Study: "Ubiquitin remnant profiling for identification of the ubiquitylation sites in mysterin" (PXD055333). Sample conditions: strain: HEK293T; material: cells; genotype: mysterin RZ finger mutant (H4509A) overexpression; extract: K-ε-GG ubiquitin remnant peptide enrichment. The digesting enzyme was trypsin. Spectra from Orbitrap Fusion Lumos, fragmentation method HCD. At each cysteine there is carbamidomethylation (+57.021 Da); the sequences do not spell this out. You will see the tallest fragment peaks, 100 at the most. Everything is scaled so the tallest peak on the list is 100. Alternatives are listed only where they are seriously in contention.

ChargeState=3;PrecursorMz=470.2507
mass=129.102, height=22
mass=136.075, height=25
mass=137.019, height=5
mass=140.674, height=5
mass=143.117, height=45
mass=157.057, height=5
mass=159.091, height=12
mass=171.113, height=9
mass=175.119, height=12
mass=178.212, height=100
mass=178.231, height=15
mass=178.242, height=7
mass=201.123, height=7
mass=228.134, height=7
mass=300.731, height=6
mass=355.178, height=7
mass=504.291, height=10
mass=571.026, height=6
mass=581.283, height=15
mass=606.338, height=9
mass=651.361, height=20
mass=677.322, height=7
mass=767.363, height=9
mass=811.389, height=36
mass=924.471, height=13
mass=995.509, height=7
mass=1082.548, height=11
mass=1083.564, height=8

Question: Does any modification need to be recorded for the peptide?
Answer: Yes. To report: a diglycine remnant of ubiquitin on K10.

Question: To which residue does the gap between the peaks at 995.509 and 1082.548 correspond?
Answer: The two peaks differ by 87.039; this matches serine (S), residue mass 87.032.

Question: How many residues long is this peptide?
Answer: Its length is 12 residues.

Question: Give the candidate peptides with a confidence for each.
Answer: GLGVSALCFK[+114.0429]SR (prob. 0.99)

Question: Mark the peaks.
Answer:
143.117 → a2
811.389 → y5
651.361 → y4
924.471 → y6
175.119 → y1
1082.548 → y8
504.291 → y3
171.113 → b2
995.509 → y7
228.134 → b3

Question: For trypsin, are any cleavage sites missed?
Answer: Count: 0.

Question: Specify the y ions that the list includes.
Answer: y1, y3, y4, y5, y6, y7 and y8.

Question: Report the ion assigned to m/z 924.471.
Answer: m/z 924.471 is y6: the last 6 residues (LCFKSR), charge 1+.